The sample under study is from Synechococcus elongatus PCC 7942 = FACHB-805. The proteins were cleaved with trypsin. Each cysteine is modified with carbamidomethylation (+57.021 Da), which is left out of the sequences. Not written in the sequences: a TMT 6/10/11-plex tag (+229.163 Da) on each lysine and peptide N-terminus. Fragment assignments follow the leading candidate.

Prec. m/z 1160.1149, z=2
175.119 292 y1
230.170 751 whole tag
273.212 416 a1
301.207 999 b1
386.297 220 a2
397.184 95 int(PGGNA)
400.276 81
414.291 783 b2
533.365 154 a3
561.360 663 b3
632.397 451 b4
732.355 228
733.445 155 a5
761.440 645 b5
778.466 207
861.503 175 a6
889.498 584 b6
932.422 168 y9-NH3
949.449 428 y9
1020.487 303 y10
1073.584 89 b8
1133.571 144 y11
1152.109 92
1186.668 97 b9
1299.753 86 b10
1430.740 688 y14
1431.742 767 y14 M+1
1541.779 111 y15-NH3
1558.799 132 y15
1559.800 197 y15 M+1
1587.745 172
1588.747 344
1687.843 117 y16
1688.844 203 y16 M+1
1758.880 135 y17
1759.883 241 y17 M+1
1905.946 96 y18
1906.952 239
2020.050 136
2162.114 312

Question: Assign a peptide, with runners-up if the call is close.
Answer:
* ALFAEQPSLIAPGGNAYTNR, probability 0.99

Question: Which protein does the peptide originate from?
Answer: C-phycocyanin beta subunit (cpcB1, P06539), residues 59 to 78.